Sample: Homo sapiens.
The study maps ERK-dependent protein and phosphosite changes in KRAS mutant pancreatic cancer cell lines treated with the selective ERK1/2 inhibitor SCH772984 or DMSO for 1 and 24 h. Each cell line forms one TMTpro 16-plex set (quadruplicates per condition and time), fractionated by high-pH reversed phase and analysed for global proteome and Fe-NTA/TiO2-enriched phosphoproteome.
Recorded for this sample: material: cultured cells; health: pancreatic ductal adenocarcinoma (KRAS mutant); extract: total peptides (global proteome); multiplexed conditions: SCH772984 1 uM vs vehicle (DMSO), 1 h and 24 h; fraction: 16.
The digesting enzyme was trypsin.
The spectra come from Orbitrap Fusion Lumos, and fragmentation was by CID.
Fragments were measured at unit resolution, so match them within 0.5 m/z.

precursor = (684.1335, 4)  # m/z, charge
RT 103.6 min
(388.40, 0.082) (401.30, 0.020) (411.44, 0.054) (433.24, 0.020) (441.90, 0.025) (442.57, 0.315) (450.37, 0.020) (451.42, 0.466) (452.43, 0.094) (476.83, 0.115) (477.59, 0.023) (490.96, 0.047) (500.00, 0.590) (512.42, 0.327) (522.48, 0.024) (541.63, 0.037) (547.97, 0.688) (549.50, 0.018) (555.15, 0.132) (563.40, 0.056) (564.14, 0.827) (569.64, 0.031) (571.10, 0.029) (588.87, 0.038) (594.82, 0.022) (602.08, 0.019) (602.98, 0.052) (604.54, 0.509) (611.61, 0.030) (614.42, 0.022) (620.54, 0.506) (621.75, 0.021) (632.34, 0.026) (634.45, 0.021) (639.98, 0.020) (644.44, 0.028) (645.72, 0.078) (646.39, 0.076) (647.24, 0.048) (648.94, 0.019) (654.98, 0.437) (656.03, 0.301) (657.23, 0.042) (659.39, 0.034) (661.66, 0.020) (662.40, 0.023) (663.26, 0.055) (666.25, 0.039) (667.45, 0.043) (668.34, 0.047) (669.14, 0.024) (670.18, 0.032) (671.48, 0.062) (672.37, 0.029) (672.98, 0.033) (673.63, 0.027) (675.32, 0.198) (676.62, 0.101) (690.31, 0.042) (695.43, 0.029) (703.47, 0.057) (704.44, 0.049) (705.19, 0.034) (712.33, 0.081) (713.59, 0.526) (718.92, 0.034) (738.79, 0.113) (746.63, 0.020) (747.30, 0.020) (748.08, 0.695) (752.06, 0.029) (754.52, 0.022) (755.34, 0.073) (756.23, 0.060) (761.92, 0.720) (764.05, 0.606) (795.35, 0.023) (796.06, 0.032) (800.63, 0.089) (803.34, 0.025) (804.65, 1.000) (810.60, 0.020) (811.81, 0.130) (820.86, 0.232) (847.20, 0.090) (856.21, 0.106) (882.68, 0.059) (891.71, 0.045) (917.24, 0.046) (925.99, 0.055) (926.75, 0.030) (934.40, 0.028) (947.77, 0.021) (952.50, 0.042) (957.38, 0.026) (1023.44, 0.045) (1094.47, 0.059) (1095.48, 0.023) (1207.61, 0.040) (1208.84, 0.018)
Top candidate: [TMTpro]-QQEMMAALTDAIQDK[TMTpro]K[TMTpro]
P(correct): 0.99
Theoretical neutral mass: 2732.5023 Da
Precursor error: +1.0 ppm
Share of listed intensity explained: 61%
Backbone bonds with an ion: 12 of 15
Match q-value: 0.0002
Species: Homo sapiens
Order not shown by the fragments: Q1-E3
Fragment annotation: 804.65 b12^2, 564.14 y4^2, 748.08 b11^2, 764.05 y8^2, 500.00 y3^2, 713.59 y7^2, 604.54 b8^2, 620.54 y5^2, 451.42 y1, 654.98 b9^2, 442.57 y2^2, 820.86 y9^2, 811.81 y9-18^2 or y9-17^2, 476.83 b5^2, 738.79 b11-18^2, 856.21 y10^2, 452.43 y1 13C, 847.20 y10-18^2, 712.33 b10^2, 1094.47 b7, 1023.44 b6, 952.50 b5, 690.31 b3, 1207.61 b8, 1095.48 b7 13C, 662.40 a3